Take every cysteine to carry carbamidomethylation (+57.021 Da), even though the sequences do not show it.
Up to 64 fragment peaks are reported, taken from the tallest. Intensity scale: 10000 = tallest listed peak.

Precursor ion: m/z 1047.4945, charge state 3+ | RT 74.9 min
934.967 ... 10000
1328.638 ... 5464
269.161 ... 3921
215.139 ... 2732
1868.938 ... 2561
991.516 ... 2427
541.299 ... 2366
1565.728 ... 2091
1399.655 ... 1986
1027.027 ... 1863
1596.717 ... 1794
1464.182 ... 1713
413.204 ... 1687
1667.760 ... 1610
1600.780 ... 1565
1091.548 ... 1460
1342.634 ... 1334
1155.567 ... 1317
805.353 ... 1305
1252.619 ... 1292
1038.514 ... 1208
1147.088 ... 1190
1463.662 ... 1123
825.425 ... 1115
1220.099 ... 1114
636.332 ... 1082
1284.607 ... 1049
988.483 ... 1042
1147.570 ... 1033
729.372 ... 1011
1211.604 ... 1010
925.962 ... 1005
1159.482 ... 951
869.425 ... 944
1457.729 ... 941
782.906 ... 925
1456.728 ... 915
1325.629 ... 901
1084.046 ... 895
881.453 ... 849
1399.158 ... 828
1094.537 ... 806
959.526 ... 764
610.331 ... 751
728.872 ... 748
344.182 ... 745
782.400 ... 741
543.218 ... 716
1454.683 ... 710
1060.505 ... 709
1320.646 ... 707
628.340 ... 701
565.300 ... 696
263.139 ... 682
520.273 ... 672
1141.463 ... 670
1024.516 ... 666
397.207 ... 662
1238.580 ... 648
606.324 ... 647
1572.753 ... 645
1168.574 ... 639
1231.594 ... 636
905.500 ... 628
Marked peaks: 215.139: b2; 269.161: y2; 344.182: b3; 413.204: int(PSLD); 541.299: int(PSLDK); 610.331: y6; 728.872: y13^2+; 729.372: y13^2+ M+1; 825.425: y8; 925.962: y17-18^2+; 934.967: y17^2+; 988.483: y9; 991.516: y18^2+; 1027.027: y19^2+; 1091.548: y20^2+; 1141.463: b10-18; 1155.567: y21^2+; 1159.482: b10; 1211.604: y22-17^2+; 1220.099: y22^2+; 1231.594: y11; 1284.607: y23^2+; 1328.638: y12; 1399.158: y25^2+; 1399.655: y25^2+ M+1; 1454.683: y26-18^2+; 1456.728: y13; 1457.729: y13 M+1; 1463.662: y26^2+; 1868.938: y17
Candidate sequences:
1. TLENDEEQEALPSLDKPGWYSQGNAVHL | 0.99
Monoisotopic mass: 3139.4734 Da
Precursor error: -3.7 ppm
Cleavages seen: 16 of 27
Observed mass: 3139.462 Da
Order not fixed by the main ion series: T1-L2, N4-D5, P12-D15, G18-W19, S21-Q22, G23-V26, H27-L28

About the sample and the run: Taxon: Homo sapiens. Proteomic comparison of early stage (IA/IB) lung adenocarcinoma tumor tissue with matched adjacent non-malignant lung tissue from current or former smokers, 38 paired samples. Each sample was analysed in triplicate LC-MS/MS runs in randomized blocks; proteins were related to clinicopathological variables and survival. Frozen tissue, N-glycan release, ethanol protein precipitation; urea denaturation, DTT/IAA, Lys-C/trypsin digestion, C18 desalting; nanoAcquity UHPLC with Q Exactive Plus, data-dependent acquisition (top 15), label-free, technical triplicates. Sample conditions: material: lung tissue; clinical group: lung adenocarcinoma tumor; method: nanoLC-MS/MS, Q Exactive Plus, data-dependent, label-free. Spectra were acquired by HCD fragmentation.